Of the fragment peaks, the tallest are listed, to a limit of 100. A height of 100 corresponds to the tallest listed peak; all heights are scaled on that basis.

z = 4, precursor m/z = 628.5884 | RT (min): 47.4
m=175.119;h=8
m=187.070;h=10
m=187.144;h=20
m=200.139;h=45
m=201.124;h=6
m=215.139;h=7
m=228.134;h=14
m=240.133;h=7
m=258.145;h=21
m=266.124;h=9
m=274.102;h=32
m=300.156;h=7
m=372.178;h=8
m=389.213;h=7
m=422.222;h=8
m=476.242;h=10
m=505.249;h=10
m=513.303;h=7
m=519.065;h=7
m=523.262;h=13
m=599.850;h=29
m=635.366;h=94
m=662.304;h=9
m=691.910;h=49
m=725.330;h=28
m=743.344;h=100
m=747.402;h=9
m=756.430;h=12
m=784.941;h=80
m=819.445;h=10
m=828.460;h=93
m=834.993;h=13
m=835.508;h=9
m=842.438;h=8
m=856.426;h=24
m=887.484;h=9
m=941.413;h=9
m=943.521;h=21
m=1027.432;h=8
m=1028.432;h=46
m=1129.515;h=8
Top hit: HQLGSYGISGELAVRPVASLSGGQK (confidence 99%)
Modified residues: none
Intensity explained: 75%
Backbone bonds with an ion: 13 of 24
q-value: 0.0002
Fragment assignments: 187.070 [internal GE], 201.124 [internal IS], 258.145 [y_2-NH3], 266.124 [b_2], 274.102 [internal SGE], 300.156 [internal GEL], 372.178 [b_7++], 389.213 [y_4], 476.242 [y_5], 505.249 [b_5-H2O], 523.262 [b_5], 599.850 [y_12++], 635.366 [y_13++], 691.910 [y_14++], 725.330 [b_7-H2O], 743.344 [b_7], 747.402 [y_8], 756.430 [y_15++], 784.941 [y_16++], 819.445 [y_17-H2O++], 828.460 [y_17++], 856.426 [b_8], 943.521 [y_10], 1129.515 [b_11]

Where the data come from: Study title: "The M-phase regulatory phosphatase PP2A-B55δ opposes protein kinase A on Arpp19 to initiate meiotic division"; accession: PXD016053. The sample originates from Xenopus laevis. Proteins were digested with trypsin. The spectra were recorded on Q Exactive Plus.